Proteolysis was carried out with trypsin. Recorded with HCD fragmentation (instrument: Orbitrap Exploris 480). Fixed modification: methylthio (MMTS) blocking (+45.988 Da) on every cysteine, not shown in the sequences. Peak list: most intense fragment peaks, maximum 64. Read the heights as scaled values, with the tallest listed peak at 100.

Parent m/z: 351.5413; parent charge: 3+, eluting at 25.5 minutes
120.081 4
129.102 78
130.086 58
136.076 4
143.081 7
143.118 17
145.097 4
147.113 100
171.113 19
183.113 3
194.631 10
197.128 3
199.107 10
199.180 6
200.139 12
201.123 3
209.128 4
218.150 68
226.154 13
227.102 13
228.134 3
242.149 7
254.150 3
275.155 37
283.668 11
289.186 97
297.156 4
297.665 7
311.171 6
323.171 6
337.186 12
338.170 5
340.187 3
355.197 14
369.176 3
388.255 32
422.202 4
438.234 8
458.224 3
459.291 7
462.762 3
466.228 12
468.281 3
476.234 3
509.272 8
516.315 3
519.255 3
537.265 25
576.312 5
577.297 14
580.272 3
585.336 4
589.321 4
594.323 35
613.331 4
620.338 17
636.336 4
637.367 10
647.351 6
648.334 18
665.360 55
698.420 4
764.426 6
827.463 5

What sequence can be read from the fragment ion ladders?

The precursor at m/z 351.5413, charge 3+, has a neutral mass of 1051.602 Da.

Here is the y series, read from the C-terminus and starting from water plus a proton (19.018):
y1 147.113: +128.095 = K
y2 218.150: +71.037 = A
y3 289.186: +71.036 = A
y4 388.255: +99.069 = V
y5 459.291: +71.036 = A
y6 516.315: +57.024 = G
y7 585.336: +69.021 = S(-18.01)
y8 698.420: +113.084 = L/I
y9 827.463: +129.043 = E
Interval from the last y ion to the full peptide (MH+): 225.15 = a gap that fits K + P (order open)

We read the b series from the N-terminus, starting from a proton (1.007):
b2 226.154: +225.147 = a gap that fits K + P (order open)
b3 355.197: +129.043 = E
b4 468.281: +113.084 = L/I
b? 594.323: +126.042 = a gap (residues unknown)
b? 665.360: +71.037 = A
b? 764.426: +99.066 = V
Difference between MH+ less water and the last b ion: 270.17 = a gap (residues unknown)

Sequence with mass gaps: [gap 225.147]ELS[Dehydrated]GAVAAK. Each L may be isoleucine.

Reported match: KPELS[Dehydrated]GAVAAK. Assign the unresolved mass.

Gap 225.147 -> KP (225.148)
The peptide's calculated mass is 1051.603 Da.

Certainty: probable, 90%
Peak identities:
mz,ion
129.102,y1-H2O
130.086,y1-NH3
143.081,int(AA)
143.118,int(AV-CO)
145.097,y3++
147.113,y1
171.113,int(AV)
183.113,int(LS[Dehydrated])
194.631,y4++
199.107,int(PE-CO)
200.139,y2-H2O
201.123,y2-NH3
209.128,b2-NH3
218.150,y2
226.154,b2
227.102,int(PE)
228.134,int(GAV)
242.149,int(AVA)
289.186,y3
297.156,int(S[Dehydrated]GAV)
297.665,b6++
311.171,int(LS[Dehydrated]GA)
337.186,b3-H2O
338.170,b3-NH3
340.187,int(PEL)
355.197,b3
369.176,int(ELS[Dehydrated]G)
388.255,y4
459.291,y5
462.762,y10++
466.228,int(PELS[Dehydrated]G)
468.281,b4
516.315,y6
537.265,int(PELS[Dehydrated]GA)
576.312,b6-H2O
577.297,b6-NH3
585.336,y7
594.323,b6
637.367,a7
647.351,b7-H2O
648.334,b7-NH3
665.360,b7
698.420,y8
764.426,b8
827.463,y9